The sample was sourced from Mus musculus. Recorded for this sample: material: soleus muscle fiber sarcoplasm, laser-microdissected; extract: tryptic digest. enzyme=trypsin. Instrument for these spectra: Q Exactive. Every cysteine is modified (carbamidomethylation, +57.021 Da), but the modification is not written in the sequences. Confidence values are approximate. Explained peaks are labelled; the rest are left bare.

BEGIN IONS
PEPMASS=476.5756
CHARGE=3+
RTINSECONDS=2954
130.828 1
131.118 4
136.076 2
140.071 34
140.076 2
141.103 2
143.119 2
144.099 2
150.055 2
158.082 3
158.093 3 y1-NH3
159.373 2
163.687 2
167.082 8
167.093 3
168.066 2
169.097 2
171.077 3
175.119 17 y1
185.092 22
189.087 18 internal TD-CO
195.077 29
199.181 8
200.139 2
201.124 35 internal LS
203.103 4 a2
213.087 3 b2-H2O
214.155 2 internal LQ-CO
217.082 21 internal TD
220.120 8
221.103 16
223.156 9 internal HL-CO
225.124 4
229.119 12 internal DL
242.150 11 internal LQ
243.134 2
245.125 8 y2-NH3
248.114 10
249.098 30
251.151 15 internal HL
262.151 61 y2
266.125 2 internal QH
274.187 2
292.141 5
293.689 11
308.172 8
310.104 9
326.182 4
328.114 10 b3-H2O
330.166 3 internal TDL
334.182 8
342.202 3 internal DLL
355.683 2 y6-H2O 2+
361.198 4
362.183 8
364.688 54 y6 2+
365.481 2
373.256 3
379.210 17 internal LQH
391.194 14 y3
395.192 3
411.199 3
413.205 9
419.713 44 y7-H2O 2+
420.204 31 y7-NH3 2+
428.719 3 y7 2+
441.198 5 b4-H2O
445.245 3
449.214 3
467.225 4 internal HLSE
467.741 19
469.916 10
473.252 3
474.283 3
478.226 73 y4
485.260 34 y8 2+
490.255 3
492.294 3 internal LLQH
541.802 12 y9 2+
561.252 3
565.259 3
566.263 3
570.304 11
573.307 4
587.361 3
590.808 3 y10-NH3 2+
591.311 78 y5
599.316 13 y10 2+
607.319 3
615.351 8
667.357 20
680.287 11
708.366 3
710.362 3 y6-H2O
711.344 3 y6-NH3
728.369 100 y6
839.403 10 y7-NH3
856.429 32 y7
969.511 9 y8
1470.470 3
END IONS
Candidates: {"ETDLLQHLSESR": 0.99}
Modifications: none; Chemical formula: C59H98N18O23; Bonds covered: 10 of 11; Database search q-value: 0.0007; Organism: Mus musculus